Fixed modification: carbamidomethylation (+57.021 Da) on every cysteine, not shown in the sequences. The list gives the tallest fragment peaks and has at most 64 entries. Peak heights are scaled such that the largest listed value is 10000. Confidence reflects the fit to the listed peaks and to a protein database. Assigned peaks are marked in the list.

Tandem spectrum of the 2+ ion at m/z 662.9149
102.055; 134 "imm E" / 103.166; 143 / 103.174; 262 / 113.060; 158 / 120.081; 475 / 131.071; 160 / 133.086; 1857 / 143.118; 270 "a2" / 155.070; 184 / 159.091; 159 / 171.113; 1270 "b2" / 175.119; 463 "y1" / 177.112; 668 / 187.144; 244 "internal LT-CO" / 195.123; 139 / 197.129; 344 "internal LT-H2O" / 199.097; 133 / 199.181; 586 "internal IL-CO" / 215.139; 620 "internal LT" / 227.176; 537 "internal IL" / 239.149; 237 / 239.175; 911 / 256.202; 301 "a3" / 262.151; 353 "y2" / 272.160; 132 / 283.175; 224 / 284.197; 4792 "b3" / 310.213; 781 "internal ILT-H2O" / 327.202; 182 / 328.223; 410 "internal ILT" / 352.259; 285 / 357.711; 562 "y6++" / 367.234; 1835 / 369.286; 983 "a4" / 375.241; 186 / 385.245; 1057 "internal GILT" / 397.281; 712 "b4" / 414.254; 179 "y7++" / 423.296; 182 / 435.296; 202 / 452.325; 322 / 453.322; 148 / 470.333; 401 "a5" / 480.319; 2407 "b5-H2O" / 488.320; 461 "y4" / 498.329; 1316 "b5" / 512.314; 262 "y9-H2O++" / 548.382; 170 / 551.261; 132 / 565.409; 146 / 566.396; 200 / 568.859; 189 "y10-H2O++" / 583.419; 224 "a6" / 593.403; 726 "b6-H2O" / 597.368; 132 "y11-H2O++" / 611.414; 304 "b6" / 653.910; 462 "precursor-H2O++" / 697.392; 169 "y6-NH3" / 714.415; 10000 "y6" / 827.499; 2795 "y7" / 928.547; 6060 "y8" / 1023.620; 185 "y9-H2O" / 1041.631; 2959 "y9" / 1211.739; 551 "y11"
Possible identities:
#1 IGILTLPEIISR (prob. 0.99)
Elemental formula: C61H109N15O17 | Calculated mass: 1323.8126 Da | Precursor error: +2.0 ppm | Cleavages seen: 9 of 11 | Neutral mass: 1323.815 Da | Residues whose order the peaks leave open: P7-E8

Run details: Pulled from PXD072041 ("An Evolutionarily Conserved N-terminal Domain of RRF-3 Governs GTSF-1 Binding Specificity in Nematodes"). The study's record names Caenorhabditis briggsae and Pristionchus pacificus. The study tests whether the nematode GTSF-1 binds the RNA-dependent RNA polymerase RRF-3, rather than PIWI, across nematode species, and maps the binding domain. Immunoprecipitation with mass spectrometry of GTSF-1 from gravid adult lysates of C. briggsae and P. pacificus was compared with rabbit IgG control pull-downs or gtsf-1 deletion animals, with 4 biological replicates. Experimental condition: material: whole animals (gravid adults); genotype: wild type; treatment: IgG control (rabbit IgG); time: adult; extract: immunoprecipitation. The protein sample was treated with trypsin for digestion. Fragmentation: HCD; instrument: Q Exactive Plus.